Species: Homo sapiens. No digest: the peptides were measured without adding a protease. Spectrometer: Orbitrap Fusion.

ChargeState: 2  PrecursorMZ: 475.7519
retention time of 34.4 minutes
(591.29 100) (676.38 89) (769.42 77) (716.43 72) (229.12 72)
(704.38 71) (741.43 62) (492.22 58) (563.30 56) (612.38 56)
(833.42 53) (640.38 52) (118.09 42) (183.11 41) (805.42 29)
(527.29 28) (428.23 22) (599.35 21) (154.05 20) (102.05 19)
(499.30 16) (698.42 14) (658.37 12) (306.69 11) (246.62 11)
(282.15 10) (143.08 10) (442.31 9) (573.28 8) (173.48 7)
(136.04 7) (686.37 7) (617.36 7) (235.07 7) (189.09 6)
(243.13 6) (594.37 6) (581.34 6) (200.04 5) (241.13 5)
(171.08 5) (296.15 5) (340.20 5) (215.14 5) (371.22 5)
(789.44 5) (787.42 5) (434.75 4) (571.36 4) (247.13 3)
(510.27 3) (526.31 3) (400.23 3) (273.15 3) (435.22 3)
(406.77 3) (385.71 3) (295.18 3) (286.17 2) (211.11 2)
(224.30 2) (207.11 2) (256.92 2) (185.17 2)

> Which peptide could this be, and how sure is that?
{"SM(ox)TRVIEV": 0.99}

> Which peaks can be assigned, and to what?
Imm-E = 102.05, y1 = 118.09, b2-CH4SO = 171.08, internal IE-CO = 215.14, y2-H2O = 229.12, b2 = 235.07, internal IE = 243.13, b4++ = 246.62, y2 = 247.13, b5++ = 296.15, b4-CH4SO = 428.23, b4 = 492.22, b5-CH4SO = 527.29, a5 = 563.30, b5-H2O = 573.28, b5 = 591.29, b6-CH4SO = 640.38, a6 = 676.38, b6-H2O = 686.37, y6-H2O = 698.42, b6 = 704.38, y6 = 716.43, b7-CH4SO = 769.42, a7 = 805.42, b7 = 833.42

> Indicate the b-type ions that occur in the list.
b2, b4, b5, b6 and b7.